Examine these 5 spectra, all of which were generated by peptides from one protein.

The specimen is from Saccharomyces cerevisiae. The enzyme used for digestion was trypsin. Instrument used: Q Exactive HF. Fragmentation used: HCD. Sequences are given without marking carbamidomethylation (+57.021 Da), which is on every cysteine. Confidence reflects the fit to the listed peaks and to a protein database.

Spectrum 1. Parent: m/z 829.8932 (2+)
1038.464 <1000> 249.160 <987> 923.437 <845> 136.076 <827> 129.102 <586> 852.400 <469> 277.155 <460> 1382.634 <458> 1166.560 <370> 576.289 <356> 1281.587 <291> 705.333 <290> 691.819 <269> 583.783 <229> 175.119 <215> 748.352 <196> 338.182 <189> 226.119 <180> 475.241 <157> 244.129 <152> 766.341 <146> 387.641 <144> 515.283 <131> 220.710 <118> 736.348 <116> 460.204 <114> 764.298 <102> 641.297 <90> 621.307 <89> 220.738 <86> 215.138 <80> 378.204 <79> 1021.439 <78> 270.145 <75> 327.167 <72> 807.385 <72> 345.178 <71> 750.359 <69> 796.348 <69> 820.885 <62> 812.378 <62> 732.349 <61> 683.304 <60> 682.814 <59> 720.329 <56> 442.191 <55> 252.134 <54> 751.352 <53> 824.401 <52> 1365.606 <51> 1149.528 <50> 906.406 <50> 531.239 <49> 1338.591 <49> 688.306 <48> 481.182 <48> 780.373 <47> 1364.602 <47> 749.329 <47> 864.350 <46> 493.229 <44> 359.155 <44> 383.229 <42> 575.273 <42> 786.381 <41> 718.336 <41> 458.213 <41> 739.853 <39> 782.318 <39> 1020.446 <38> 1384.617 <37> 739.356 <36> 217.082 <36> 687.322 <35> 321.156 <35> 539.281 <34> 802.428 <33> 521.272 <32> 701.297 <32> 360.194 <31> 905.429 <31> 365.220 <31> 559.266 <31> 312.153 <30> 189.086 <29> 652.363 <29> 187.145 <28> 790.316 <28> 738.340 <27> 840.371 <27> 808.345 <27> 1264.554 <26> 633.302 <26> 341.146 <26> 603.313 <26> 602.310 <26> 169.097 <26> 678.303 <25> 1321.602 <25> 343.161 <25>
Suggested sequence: YLTDKDAFETHYR
P(correct): 0.99
Annotation: 1038.464 y8, 249.160 a2, 923.437 y7, 136.076 immonium Y, 852.400 y6, 277.155 b2, 1382.634 y11, 1166.560 y9, 576.289 y4, 1281.587 y10, 705.333 y5, 691.819 y11++, 583.783 y9++, 175.119 y1, 338.182 y2, 475.241 y3, 244.129 internal DK, 736.348 b6, 460.204 internal TDKD, 641.297 y10++, 215.138 internal LT, 378.204 b3, 1021.439 y8-NH3, 327.167 internal TDK-H2O, 807.385 b7, 345.178 internal TDK, 820.885 prec-H2O++, 683.304 y11-NH3++, 682.814 y11-H2O++, 1365.606 y11-NH3, 1149.528 y9-NH3, 906.406 y7-NH3, 688.306 y5-NH3, 493.229 b4, 359.155 internal DKD, 575.273 y9-NH3++, 718.336 b6-H2O, 458.213 y3-NH3, 739.853 y12-NH3++, 1020.446 y8-H2O, 739.356 y12-H2O++, 217.082 internal TD, 687.322 y5-H2O, 321.156 y2-NH3, 360.194 b3-H2O, 905.429 y7-H2O, 559.266 y4-NH3, 189.086 internal TD-CO, 187.145 internal LT-CO, 1264.554 y10-NH3, 603.313 b5-H2O, 1321.602 b11

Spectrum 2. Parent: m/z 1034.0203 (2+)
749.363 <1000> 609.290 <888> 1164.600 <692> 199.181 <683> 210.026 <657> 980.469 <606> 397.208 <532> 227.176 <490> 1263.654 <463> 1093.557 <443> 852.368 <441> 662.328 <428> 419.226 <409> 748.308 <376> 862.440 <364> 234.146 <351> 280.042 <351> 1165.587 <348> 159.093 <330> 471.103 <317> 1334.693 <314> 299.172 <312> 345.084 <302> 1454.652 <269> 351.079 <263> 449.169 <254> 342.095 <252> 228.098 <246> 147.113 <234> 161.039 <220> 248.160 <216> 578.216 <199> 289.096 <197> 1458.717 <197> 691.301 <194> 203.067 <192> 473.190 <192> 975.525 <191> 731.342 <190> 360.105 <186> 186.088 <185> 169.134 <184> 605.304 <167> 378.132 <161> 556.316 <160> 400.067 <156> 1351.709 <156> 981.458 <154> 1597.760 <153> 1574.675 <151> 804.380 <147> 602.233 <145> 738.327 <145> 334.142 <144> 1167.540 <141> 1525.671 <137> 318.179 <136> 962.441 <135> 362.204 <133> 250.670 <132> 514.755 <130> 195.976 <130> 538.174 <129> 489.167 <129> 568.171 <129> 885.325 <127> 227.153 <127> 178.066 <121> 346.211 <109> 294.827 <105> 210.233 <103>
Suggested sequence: ILEDDFAVALKNEPDYSK
P(correct): 0.99
Annotation: 609.290 y5, 1164.600 y10, 199.181 a2, 980.469 y8, 397.208 y3, 227.176 b2, 1263.654 y11, 1093.557 y9, 852.368 y7, 234.146 y2, 1334.693 y12, 449.169 internal DDFA, 342.095 internal EDD-H2O, 147.113 y1, 473.190 internal LEDD, 360.105 internal EDD, 378.132 internal DDF, 804.380 b7, 738.327 y6, 334.142 internal DFA

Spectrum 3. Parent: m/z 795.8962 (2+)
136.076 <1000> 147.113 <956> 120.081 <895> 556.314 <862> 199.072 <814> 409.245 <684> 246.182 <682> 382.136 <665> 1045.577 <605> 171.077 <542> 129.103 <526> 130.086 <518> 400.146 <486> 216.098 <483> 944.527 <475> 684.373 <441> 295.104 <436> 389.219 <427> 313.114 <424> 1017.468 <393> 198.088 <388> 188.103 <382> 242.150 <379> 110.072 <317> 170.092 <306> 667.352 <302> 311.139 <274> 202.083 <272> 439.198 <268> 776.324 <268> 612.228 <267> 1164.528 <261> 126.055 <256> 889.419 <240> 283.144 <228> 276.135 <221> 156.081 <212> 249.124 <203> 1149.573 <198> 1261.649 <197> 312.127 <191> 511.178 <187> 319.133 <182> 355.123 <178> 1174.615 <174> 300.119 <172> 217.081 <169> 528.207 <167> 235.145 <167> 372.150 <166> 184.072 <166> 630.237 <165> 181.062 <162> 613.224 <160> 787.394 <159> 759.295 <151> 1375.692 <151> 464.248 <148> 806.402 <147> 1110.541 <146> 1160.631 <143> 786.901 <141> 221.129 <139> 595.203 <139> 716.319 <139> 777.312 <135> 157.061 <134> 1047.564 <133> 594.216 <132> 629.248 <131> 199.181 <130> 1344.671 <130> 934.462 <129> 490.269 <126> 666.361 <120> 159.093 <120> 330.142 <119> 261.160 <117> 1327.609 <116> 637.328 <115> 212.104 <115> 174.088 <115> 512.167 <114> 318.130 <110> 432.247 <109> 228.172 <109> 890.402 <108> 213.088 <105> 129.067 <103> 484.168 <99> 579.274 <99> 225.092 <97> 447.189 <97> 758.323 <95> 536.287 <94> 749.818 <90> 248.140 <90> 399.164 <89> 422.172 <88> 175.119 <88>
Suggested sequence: QSNSETFLQFYVK
P(correct): 0.99
Annotation: 136.076 immonium Y, 147.113 y1, 120.081 immonium F, 556.314 y4, 199.072 b2-NH3, 409.245 y3, 246.182 y2, 1045.577 y8, 129.103 y1-H2O, 130.086 y1-NH3, 400.146 b4-NH3, 216.098 b2, 944.527 y7, 684.373 y5, 389.219 internal FLQ, 313.114 b3-NH3, 1017.468 b9-H2O, 198.088 b2-H2O, 188.103 a2, 242.150 internal LQ, 667.352 y5-NH3, 311.139 internal FY, 202.083 internal SN, 439.198 internal QFY, 776.324 b7-H2O, 1164.528 b10-H2O, 283.144 internal FY-CO, 276.135 internal QF, 249.124 internal TF, 1261.649 y10, 312.127 b3-H2O, 1174.615 y9, 300.119 internal SET-H2O, 217.081 internal SE, 528.207 b5-H2O, 184.072 internal SN-H2O, 630.237 b6-NH3, 1375.692 y11, 221.129 internal TF-CO, 777.312 b7-NH3, 629.248 b6-H2O, 490.269 internal TFLQ, 330.142 b3, 261.160 internal FL, 1327.609 b11-H2O, 174.088 internal SN-CO, 318.130 internal SET, 228.172 y2-H2O, 536.287 internal FLQF, 248.140 internal QF-CO, 399.164 b4-H2O

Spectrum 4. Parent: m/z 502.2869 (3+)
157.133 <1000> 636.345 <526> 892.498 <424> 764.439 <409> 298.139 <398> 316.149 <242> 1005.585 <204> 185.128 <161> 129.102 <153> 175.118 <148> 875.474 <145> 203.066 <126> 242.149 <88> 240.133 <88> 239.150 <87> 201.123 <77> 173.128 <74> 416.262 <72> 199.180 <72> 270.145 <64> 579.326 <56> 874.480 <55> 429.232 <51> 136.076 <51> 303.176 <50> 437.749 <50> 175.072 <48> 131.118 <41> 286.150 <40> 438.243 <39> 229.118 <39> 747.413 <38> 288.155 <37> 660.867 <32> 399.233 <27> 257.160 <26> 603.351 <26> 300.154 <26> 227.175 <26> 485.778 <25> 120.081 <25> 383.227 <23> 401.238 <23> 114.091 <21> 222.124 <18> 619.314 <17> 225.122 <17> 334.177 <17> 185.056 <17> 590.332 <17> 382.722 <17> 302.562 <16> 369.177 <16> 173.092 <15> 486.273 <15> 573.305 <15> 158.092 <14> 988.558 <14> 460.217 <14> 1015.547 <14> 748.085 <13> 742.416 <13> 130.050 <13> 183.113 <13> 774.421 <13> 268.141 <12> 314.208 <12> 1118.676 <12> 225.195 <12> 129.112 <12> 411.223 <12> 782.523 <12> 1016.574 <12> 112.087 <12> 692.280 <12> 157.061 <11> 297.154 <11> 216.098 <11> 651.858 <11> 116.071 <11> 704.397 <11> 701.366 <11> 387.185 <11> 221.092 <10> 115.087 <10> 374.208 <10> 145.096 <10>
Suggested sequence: AIDSLIQKGYLQR
P(correct): 0.99
Annotation: 157.133 a2, 636.345 y5, 892.498 y7, 764.439 y6, 298.139 internal IDS-H2O, 316.149 internal IDS, 1005.585 y8, 185.128 b2, 175.118 y1, 875.474 y7-NH3, 203.066 internal DS, 242.149 internal IQ, 201.123 internal SL, 173.128 internal SL-CO, 416.262 y3, 199.180 internal LI-CO, 579.326 y4, 429.232 internal IDSL, 136.076 immonium Y, 303.176 y2, 175.072 internal DS-CO, 286.150 y2-NH3, 438.243 y7-NH3++, 229.118 internal ID, 747.413 y6-NH3, 660.867 y11++, 399.233 y3-NH3, 257.160 internal QK, 603.351 y10++, 300.154 b3, 227.175 internal LI, 619.314 y5-NH3, 334.177 internal GYL, 185.056 internal DS-H2O, 382.722 y6++, 369.177 b4-H2O, 158.092 y1-NH3, 988.558 y8-NH3, 183.113 internal SL-H2O, 314.208 internal SLI, 1118.676 y9, 129.112 immonium R, 112.087 immonium R-NH3, 651.858 y11-H2O++, 387.185 b4, 221.092 internal GY, 374.208 y6-NH3++

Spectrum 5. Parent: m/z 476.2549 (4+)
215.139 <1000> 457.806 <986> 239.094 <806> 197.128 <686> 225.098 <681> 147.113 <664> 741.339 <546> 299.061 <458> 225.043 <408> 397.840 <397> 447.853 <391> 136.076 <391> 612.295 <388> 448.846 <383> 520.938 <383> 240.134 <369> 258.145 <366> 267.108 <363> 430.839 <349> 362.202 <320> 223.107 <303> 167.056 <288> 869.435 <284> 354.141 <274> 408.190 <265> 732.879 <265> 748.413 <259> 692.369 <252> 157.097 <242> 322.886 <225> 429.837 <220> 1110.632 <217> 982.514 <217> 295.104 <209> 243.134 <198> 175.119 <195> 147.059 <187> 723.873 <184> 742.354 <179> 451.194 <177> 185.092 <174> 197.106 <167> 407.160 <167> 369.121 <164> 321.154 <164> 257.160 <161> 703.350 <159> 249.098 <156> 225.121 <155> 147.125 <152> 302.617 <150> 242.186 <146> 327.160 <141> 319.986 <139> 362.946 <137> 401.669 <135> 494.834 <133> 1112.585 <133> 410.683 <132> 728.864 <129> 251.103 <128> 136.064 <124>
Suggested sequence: ELVPSHEKLKESYSQK
P(correct): 0.99
Annotation: 215.139 a2, 147.113 y1, 741.339 y6, 136.076 immonium Y, 612.295 y5, 520.938 y13+++, 258.145 y2-NH3, 362.202 y3, 869.435 y7, 354.141 internal SHE, 692.369 internal PSHEKL, 982.514 y8, 243.134 b2, 451.194 internal PSHE, 257.160 y2-H2O, 225.121 b2-H2O

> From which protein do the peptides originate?
Cell division control protein 53 (CDC53, Q12018).

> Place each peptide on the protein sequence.
QSNSETFLQFYVK (103-115), YLTDKDAFETHYR (470-482), ILEDDFAVALKNEPDYSK (531-548), ELVPSHEKLKESYSQK (578-593), AIDSLIQKGYLQR (792-804).

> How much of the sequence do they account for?
Out of 815 residues, 73; that is 9%.